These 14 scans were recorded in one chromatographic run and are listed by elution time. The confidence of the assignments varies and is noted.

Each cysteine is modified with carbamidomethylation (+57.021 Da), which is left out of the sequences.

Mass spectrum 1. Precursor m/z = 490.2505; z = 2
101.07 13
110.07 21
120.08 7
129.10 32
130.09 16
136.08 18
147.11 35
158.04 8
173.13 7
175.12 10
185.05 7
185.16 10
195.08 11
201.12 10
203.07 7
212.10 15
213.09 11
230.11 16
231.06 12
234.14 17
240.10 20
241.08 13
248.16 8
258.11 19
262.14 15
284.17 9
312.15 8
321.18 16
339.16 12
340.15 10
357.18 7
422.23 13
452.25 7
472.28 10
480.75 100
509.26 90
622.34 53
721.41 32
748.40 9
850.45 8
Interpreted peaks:
- y(1) +K, 147.11
- y(2) +S, 234.14
- y(3) +S, 321.18
- y(4) +T, 422.23
- y(5) +S, 509.26
- y(6) +I, 622.34
- y(7) +V, 721.41
- y(8) +E, 850.45
- b(2) +QE, 258.11
- b(3) +V, 357.18
- y(1)-H2O, 129.10
- y(1)-NH3, 130.09
- b(2)-H2O, 240.10
- b(2)-NH3, 241.08
- b(3)-H2O, 339.16
- b(3)-NH3, 340.15
- b(4)-H2O, 452.25
- a(1), 101.07
- a(2), 230.11
- precursor-H2O^2, 480.75
- int IS-CO, 173.13
- int IS, 201.12
Call: QEVISTSSK selected as M+1 (good, 90%)
Protein's organism: Homo sapiens

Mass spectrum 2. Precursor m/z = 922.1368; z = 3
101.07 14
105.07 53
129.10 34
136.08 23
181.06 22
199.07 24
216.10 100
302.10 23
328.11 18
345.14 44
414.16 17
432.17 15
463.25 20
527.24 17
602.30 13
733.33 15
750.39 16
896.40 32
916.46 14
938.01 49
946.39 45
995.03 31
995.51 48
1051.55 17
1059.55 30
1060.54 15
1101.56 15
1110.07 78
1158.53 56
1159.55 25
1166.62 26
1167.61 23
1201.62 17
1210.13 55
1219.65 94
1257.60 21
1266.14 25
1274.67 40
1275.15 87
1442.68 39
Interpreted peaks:
- y(4), 463.25
- y(7) +SSI, 750.39
- y(12), 1219.65
- y(18)^2, 938.01
- y(19)^2 +N, 995.03
- y(20)^2 +E, 1059.55
- y(21)^2 +T, 1110.07
- y(22)^2 +L, 1166.62
- y(23)^2 +S, 1210.13
- b(2) +SQ, 216.10
- b(3) +E, 345.14
- b(4) +S, 432.17
- y(1)-H2O, 129.10
- y(21)-NH3^2, 1101.56
- y(23)-NH3^2, 1201.62
- y(24)-NH3^2, 1266.14
- b(2)-NH3, 199.07
- b(3)-NH3, 328.11
- b(4)-H2O, 414.16
- b(5)-H2O, 527.24
- Q immonium, 101.07
Call: SQESLTENPSETLKPATSISSISQTK selected as M+1 (good, 90%)
Protein's organism: Homo sapiens

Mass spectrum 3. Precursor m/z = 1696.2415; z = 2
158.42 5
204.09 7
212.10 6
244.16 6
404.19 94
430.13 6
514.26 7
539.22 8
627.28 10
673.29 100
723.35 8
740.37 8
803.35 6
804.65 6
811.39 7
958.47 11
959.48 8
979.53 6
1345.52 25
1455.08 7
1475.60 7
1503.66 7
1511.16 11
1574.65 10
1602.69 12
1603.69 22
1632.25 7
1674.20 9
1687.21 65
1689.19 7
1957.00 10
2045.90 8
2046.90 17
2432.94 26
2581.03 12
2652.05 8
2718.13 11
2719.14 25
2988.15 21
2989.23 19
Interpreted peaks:
- y(2) +PK, 244.16
- y(3) +C, 404.19
- y(6) +PGD, 673.29
- y(13), 1345.52
- y(15) +TR, 1602.69
- y(23), 2581.03
- y(24) +A, 2652.05
- y(27)^2 +NAL, 1475.60
- y(28)^2 +A, 1511.16
- b(8), 627.28
- b(9) +L, 740.37
- b(10) +A, 811.39
- b(11) +F, 958.47
- b(20), 2046.90
- b(27), 2719.14
- b(31)^2, 1574.65
- b(7)-NH3, 539.22
- b(9)-NH3, 723.35
- precursor-H2O^2, 1687.21
- int PGDC, 430.13
- y(15) M+1, 1603.69
Call: GGGQAANALAFGN[+0.9840]SWQEETRPGCGATEPGDCPK (tentative, 45%); alternatively GGGQAANALAFGNSWQ[+0.9840]EETRPGCGATEPGDCPK (tentative, 45%)
Protein's organism: Homo sapiens

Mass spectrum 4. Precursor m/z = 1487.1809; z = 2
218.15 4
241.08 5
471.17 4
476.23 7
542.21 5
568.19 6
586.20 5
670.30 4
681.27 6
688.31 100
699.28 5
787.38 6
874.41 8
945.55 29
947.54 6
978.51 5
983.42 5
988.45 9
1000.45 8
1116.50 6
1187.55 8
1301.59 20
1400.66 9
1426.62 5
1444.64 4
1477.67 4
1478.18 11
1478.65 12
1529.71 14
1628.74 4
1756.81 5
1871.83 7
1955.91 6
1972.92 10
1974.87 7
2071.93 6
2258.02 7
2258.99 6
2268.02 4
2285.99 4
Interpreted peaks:
- y(2) +AK, 218.15
- y(4) +EE, 476.23
- y(6) +PD, 688.31
- y(7) +V, 787.38
- y(8) +S, 874.41
- y(9) +N, 988.45
- y(10) +Q, 1116.50
- y(11) +A, 1187.55
- y(12) +N, 1301.59
- y(13) +V, 1400.66
- y(14) +E, 1529.71
- y(16) +QV, 1756.81
- y(18) +TD, 1972.92
- b(9), 1000.45
- y(6)-H2O, 670.30
- b(2)-NH3, 241.08
- b(5)-NH3, 586.20
- b(6)-NH3, 699.28
- b(9)-NH3, 983.42
- b(13)-NH3, 1426.62
- b(21)-NH3, 2268.02
- precursor-H2O^2, 1477.67
- int PDEE, 471.17
- int PDEEA, 542.21
- precursor-H2O^2 M+1, 1478.18
Call: QEEESLGQVTDQVEVNAQNSVPDEEAK selected as M+1 (fair, 70%); alternatively Q[+0.9840]EEESLGQVTDQVEVNAQNSVPDEEAK (speculative, 10%); alternatively QEEESLGQ[+0.9840]VTDQVEVNAQNSVPDEEAK (speculative, 10%)
Protein's organism: Homo sapiens

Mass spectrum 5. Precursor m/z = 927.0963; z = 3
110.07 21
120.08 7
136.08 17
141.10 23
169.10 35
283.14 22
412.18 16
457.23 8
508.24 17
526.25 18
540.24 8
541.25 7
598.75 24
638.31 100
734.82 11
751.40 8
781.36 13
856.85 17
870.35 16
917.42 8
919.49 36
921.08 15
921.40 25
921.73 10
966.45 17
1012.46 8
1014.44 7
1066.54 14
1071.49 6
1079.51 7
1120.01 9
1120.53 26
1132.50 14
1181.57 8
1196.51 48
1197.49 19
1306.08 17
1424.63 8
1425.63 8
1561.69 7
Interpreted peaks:
- y(6), 638.31
- y(7) +L, 751.40
- y(9) +PA, 919.49
- y(10) +F, 1066.54
- y(11) +D, 1181.57
- y(14)^2 +HNE, 781.36
- y(18)^2, 1012.46
- y(20)^2 +SQ, 1120.01
- b(2) +PA, 169.10
- b(3) +N, 283.14
- b(4) +E, 412.18
- b(5) +Q, 540.24
- b(8) +SQD, 870.35
- b(13)^2, 734.82
- b(15)^2 +ED, 856.85
- b(18)^2 +FPA, 1014.44
- a(2), 141.10
- precursor-NH3^3, 921.08
- H immonium, 110.07
- F immonium, 120.08
- Y immonium, 136.08
Call: PANEQSQDFSIHNEDFPALPGSSYK selected as M+1 (good, 90%)
Protein's organism: Homo sapiens

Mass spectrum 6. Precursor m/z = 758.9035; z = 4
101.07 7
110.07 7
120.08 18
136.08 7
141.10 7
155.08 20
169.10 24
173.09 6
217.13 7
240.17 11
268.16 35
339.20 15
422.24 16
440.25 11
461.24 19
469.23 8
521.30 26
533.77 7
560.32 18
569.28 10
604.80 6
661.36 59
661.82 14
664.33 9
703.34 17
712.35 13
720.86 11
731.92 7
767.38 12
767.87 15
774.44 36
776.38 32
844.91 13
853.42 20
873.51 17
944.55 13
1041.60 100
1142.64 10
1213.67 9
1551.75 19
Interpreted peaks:
- y(4), 461.24
- y(5) +V, 560.32
- y(6) +T, 661.36
- y(7) +I, 774.44
- y(8) +V, 873.51
- y(9) +A, 944.55
- y(10) +P, 1041.60
- y(10)^2, 521.30
- y(11) +T, 1142.64
- y(12) +A, 1213.67
- b(10)^2, 533.77
- b(11)^2 +A, 569.28
- b(12)^2 +A, 604.80
- b(13)^2 +N, 661.82
- b(14)^2 +T, 712.35
- b(15) +Q, 1551.75
- b(15)^2, 776.38
- b(17)^2 +PG, 853.42
- y(15)-H2O^2, 731.92
- b(14)-H2O^2, 703.34
- b(15)-H2O^2, 767.38
- b(15)-NH3^2, 767.87
- b(17)-NH3^2, 844.91
- a(2), 217.13
- int PA-CO, 141.10
- int PG, 155.08
- int PA, 169.10
- int AT, 173.09
- int PGL, 268.16
- int PGLA, 339.20
- int PGLAT, 440.25
- Q immonium, 101.07
- H immonium, 110.07
- F immonium, 120.08
Call: FPSNSPVTHVAANTQPGLATPAVITVTANR selected as M+1 (good, 90%)
Protein's organism: Homo sapiens

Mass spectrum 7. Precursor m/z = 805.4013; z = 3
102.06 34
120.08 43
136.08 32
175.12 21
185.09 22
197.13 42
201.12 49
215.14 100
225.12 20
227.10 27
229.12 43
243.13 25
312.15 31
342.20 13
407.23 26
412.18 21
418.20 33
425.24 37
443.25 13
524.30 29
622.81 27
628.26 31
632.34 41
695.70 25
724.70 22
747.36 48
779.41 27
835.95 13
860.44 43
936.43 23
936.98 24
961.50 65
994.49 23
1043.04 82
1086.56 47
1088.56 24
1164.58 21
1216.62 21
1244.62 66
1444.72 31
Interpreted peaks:
- y(1) +R, 175.12
- y(4) +GGE, 418.20
- y(6) +TL, 632.34
- y(7) +D, 747.36
- y(8) +L, 860.44
- y(9) +T, 961.50
- y(11) +PW, 1244.62
- y(11)^2, 622.81
- y(17)^2, 936.43
- b(2) +EV, 229.12
- b(3) +L, 342.20
- b(4) +T, 443.25
- b(4)-H2O, 425.24
- b(5)-H2O, 524.30
- a(1), 102.06
- a(2), 201.12
- int VP, 197.13
- int LT, 215.14
- int PE, 227.10
- int PEAN, 412.18
- int PEANSE, 628.26
Call: EVLTVPEANSEPWTLDTLGGER selected as M+1 (good, 90%)
Protein's organism: Homo sapiens

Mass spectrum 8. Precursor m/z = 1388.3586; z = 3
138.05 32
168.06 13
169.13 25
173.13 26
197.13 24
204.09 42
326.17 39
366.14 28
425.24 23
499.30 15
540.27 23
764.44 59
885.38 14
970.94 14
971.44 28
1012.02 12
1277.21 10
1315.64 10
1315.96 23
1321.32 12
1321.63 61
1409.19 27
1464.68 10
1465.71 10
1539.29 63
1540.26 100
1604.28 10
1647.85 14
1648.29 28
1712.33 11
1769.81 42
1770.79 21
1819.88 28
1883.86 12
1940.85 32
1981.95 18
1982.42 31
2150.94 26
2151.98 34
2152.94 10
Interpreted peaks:
- y(4), 499.30
- y(7) +PPA, 764.44
- y(13), 1464.68
- y(17), 1940.85
- y(17)^2, 970.94
- y(25)^2, 1409.19
- y(27)^2 +PY, 1539.29
- a(2), 173.13
- y(17)^2 M+1, 971.44
Call: SIPVEVDESEPYPSQLLKPIPEYSPEEESEPPAPNIR selected as M+1 (speculative, 30%); alternatively SIPVEVDESEPYPSQ[+0.9840]LLKPIPEYSPEEESEPPAPNIR (speculative, 25%)

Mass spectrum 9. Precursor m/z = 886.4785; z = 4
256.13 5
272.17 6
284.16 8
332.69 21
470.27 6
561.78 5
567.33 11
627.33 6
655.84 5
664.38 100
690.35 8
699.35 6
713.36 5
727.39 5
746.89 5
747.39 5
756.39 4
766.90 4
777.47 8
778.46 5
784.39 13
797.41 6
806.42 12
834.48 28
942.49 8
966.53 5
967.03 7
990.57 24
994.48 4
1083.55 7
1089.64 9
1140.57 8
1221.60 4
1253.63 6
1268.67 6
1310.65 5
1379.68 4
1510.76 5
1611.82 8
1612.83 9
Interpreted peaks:
- y(2) +PR, 272.17
- y(4) +PT, 470.27
- y(5) +P, 567.33
- y(5)^2, 284.16
- y(6) +P, 664.38
- y(6)^2, 332.69
- y(7) +L, 777.47
- y(8) +G, 834.48
- y(10) +GV, 990.57
- y(11) +V, 1089.64
- y(21)^2, 966.53
- b(6), 713.36
- b(7) +A, 784.39
- b(10) +TPT, 1083.55
- b(11) +G, 1140.57
- b(12) +L, 1253.63
- b(12)^2, 627.33
- b(13) +G, 1310.65
- b(13)^2, 655.84
- b(14)^2 +S, 699.35
- b(15) +L, 1510.76
- b(16) +T, 1611.82
- b(16)^2, 806.42
- b(11)-H2O^2, 561.78
- b(14)-H2O, 1379.68
- b(14)-H2O^2, 690.35
- b(15)-H2O^2, 746.89
- b(15)-NH3^2, 747.39
- b(16)-H2O^2, 797.41
- b(27)-NH3^2, 1268.67
- int PTG, 256.13
- y(21)^2 M+1, 967.03
- b(16) M+1, 1612.83
Call: RLEDQAATPTGLGSLTPSAAGSTASLVGVGLPPPTPR (good, 90%)
Mass error: +3.1 ppm
Protein's organism: Homo sapiens

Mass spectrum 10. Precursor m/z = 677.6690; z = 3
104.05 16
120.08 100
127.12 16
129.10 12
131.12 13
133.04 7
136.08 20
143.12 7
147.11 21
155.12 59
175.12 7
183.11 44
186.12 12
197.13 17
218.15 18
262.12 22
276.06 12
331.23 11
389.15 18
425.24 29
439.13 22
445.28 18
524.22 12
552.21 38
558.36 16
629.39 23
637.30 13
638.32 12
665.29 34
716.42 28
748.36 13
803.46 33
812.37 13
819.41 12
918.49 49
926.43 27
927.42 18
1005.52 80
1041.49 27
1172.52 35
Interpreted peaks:
- y(1) +K, 147.11
- y(2) +A, 218.15
- y(3) +L, 331.23
- y(4) +N, 445.28
- y(5) +L, 558.36
- y(6) +A, 629.39
- y(8) +SS, 803.46
- y(9) +D, 918.49
- y(10) +S, 1005.52
- b(3) +ICD, 389.15
- b(4) +Y, 552.21
- b(5) +L, 665.29
- b(6) +F, 812.37
- y(1)-H2O, 129.10
- a(4), 524.22
- int FN, 262.12
- int CD, 276.06
- int CDY, 439.13
- F immonium, 120.08
- C(cam) immonium, 133.04
- Y immonium, 136.08
Call: ICDYLFNVSDSSALNLAK selected as M+1 (good, 90%)
Protein's organism: Homo sapiens

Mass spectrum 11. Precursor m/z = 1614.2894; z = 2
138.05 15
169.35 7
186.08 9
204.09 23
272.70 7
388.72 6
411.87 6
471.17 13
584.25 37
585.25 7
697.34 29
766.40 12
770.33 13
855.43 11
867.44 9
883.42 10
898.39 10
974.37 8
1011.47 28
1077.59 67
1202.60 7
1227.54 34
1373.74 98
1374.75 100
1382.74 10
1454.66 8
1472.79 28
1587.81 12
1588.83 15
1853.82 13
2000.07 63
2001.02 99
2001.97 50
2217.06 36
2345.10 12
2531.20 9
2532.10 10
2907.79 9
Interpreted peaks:
- y(6), 766.40
- y(7) +T, 867.44
- y(9) +PI, 1077.59
- y(12) +PAQ, 1373.74
- y(13) +V, 1472.79
- y(14) +D, 1587.81
- y(18), 2000.07
- b(5), 584.25
- b(6) +I, 697.34
- b(7) +W, 883.42
- b(8) +Q, 1011.47
- b(10) +SE, 1227.54
- b(16), 1853.82
- int PEDE, 471.17
- int PEDEIW, 770.33
- y(12) M+1, 1374.75
Call: IPEDEIWQSEPESVDVPAQPITTTFLER selected as M+1 (fair, 80%); alternatively IPEDEIWQSEPESVDVPAQ[+0.9840]PITTTFLER (speculative, 10%)
Protein's organism: Homo sapiens

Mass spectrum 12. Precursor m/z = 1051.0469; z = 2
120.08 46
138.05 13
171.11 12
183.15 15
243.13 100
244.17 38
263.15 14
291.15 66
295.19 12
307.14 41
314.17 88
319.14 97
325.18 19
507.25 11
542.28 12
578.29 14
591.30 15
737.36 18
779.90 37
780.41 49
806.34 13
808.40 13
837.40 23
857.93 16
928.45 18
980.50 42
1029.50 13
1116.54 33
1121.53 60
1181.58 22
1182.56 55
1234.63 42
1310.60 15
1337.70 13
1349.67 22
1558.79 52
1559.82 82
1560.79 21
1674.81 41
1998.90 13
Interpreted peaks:
- y(2) +CK, 307.14
- y(4) +TV, 507.25
- y(5) +A, 578.29
- y(7) +CV, 837.40
- y(10) +GNI, 1121.53
- y(11) +L, 1234.63
- y(14) +PLN, 1558.79
- y(14)^2, 779.90
- b(2) +LE, 243.13
- b(3) +A, 314.17
- b(5) +ID, 542.28
- int PLN, 325.18
- y(14)^2 M+1, 780.41
Call: LEAIDPLNLGNICVATVCK selected as M+1 (good, 90%)
Protein's organism: Homo sapiens

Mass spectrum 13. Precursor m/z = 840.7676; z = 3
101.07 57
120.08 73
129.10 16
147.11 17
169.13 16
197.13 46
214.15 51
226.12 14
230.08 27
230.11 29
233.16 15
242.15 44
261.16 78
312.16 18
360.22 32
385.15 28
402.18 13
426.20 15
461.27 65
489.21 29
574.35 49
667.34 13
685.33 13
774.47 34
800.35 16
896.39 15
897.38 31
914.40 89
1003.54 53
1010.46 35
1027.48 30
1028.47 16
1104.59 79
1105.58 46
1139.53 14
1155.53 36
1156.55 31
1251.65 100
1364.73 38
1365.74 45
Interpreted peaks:
- y(1) +K, 147.11
- y(2) +N, 261.16
- y(3) +V, 360.22
- y(4) +T, 461.27
- y(5) +L, 574.35
- y(7) +SL, 774.47
- y(9) +ND, 1003.54
- y(10) +T, 1104.59
- y(11) +F, 1251.65
- y(12) +I, 1364.73
- b(2) +QL, 242.15
- b(3) +C, 402.18
- b(4) +S, 489.21
- b(6) +PV, 685.33
- b(7) +D, 800.35
- b(8) +N, 914.40
- b(9) +I, 1027.48
- b(10) +Q, 1155.53
- y(1)-H2O, 129.10
- b(3)-NH3, 385.15
- b(8)-H2O, 896.39
- b(8)-NH3, 897.38
- b(9)-NH3, 1010.46
- a(1), 101.07
- a(2), 214.15
- int PV-CO, 169.13
- int PV, 197.13
- int DN, 230.08
- int PVD, 312.16
- int PVDN, 426.20
- int PVDNIQ, 667.34
- F immonium, 120.08
- y(12) M+1, 1365.74
Call: QLCSPVDNIQIFTNDSLLTVNK selected as M+1 (good, 90%)
Protein's organism: Homo sapiens

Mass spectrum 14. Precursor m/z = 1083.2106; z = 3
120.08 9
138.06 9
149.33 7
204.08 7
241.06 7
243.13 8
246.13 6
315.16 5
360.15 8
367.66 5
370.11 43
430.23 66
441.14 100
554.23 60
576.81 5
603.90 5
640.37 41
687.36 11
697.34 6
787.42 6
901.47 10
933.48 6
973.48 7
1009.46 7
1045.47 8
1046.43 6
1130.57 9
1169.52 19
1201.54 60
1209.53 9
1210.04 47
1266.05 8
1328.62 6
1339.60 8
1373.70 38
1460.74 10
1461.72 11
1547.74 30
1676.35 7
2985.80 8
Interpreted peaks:
- y(4), 430.23
- y(6) +PL, 640.37
- y(7) +F, 787.42
- y(8) +N, 901.47
- y(12), 1373.70
- y(12)^2, 687.36
- y(13) +S, 1460.74
- y(14) +S, 1547.74
- b(2) +LE, 243.13
- b(10), 1045.47
- y(3)-H2O, 315.16
- int PFD, 360.15
- F immonium, 120.08
Call: LETEASTGQQLNSLNLSSPFDLNFPLPGEK selected as M+1 (good, 85%)
Protein's organism: Homo sapiens

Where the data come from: organism=Homo sapiens. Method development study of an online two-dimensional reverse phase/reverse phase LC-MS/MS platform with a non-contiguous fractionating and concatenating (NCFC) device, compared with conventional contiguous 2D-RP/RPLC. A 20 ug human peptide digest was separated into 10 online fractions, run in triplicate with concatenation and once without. The sample: fraction: 04. The protein sample was treated with trypsin for digestion. Fragmentation type: HCD.